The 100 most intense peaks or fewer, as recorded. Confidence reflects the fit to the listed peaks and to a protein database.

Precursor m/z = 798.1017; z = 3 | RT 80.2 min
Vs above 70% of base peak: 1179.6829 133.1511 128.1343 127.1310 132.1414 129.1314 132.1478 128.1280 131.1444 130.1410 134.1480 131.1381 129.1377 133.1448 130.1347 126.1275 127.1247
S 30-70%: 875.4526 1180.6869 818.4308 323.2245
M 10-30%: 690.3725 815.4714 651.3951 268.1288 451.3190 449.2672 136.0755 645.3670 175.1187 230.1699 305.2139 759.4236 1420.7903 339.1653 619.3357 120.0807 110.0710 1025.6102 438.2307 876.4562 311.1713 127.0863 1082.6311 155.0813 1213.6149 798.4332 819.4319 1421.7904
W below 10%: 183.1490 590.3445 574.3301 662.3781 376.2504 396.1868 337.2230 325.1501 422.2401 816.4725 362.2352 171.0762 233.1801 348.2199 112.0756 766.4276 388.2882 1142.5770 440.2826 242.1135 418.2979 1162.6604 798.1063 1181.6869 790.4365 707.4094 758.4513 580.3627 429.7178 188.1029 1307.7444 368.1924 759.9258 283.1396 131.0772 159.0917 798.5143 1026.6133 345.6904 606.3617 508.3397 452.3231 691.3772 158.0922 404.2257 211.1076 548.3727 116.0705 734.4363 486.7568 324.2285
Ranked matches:
1. (+304.21)-GSP(+15.99)GAQGPP(+15.99)GAPGPLGIAGITGAR, likely
Measured neutral mass: 2391.283 Da
Peak identities: 175.1187 (y1+) | 404.2257 (y4+) | 574.3301 (y6+) | 645.3670 (y7+) | 758.4513 (y8+) | 815.4714 (y9+) | 1025.6102 (y11+) | 1082.6311 (y12+) | 1179.6829 (y13+) | 590.3445 (y13++) | 1307.7444 (y15+) | 1420.7903 (y16+) | 759.4236 (y17++) | 362.2352 (b1+) | 449.2672 (b2+) | 619.3357 (b4+) | 690.3725 (b5+) | 818.4308 (b6+) | 875.4526 (b7+) | 1142.5770 (b10+) | 1213.6149 (b11+) | 158.0922 (y1-NH3+) | 1162.6604 (y13-NH3+) | 662.3781 (a5+) | 790.4365 (a6+) | 798.1063 (precursor+++) | 127.0863 (internal GP-CO) | 155.0813 (internal GP) | 171.0762 (internal P(+15.99)G) | 211.1076 (internal PP(+15.99)) | 242.1135 (internal P(+15.99)GA) | 268.1288 (internal GPP(+15.99)) | 283.1396 (internal QGP) | 325.1501 (internal GPP(+15.99)G) | 339.1653 (internal PP(+15.99)GA) | 396.1868 (internal QGPP(+15.99)) | 422.2401 (internal PGPLG) | 305.2139 (cleaved tag) | 126.1275 (tag reporter) | 127.1247 (tag reporter) | 127.1310 (tag reporter) | 128.1280 (tag reporter) | 128.1343 (tag reporter) | 129.1314 (tag reporter) | 129.1377 (tag reporter) | 130.1347 (tag reporter) | 130.1410 (tag reporter) | 131.1381 (tag reporter) | 131.1444 (tag reporter) | 132.1414 (tag reporter) | 132.1478 (tag reporter) | 133.1448 (tag reporter) | 133.1511 (tag reporter) | 134.1480 (tag reporter) | 691.3772 (b5+ isotope) | 759.9258 (y17++ isotope) | 816.4725 (y9+ isotope) | 819.4319 (b6+ isotope) | 876.4562 (b7+ isotope) | 1026.6133 (y11+ isotope) | 1180.6869 (y13+ isotope) | 1181.6869 (y13+ 2nd isotope) | 1421.7904 (y16+ isotope)

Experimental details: In terms of species, the sample is from Homo sapiens. Enzymatic digestion was performed using trypsin. Fragmentation was carried out by HCD, with Orbitrap Exploris 480 as the instrument.